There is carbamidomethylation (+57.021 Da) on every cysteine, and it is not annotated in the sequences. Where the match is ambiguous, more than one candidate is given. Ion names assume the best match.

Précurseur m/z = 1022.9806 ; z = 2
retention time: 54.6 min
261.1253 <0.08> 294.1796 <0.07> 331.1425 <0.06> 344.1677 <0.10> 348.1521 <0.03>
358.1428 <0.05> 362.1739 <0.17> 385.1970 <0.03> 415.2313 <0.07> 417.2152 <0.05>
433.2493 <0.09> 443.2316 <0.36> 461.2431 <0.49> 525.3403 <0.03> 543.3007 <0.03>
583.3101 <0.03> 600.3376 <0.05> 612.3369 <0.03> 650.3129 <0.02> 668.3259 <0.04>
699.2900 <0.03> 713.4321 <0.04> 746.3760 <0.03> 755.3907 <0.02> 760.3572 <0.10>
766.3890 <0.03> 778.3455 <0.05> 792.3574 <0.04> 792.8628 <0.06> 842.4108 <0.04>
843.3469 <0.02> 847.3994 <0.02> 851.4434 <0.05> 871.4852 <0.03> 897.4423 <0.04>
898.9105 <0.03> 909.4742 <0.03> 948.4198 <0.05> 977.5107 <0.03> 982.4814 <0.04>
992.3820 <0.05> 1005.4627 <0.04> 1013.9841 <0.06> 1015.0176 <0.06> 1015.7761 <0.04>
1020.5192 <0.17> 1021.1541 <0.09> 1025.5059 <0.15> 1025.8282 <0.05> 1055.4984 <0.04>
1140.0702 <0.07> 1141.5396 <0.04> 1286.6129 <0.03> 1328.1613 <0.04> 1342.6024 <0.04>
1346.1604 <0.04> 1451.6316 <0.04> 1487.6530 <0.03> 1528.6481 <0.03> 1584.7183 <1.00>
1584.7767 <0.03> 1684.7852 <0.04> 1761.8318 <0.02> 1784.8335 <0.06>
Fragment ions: none
Hits: none found
Measured neutral mass: 2043.947 Da

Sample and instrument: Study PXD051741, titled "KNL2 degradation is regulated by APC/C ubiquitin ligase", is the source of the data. Sampled organism(s): Arabidopsis thaliana. Sample conditions: extract: IgG bead affinity purification, in-gel tryptic digest. Digestion: trypsin. Acquired on maXis.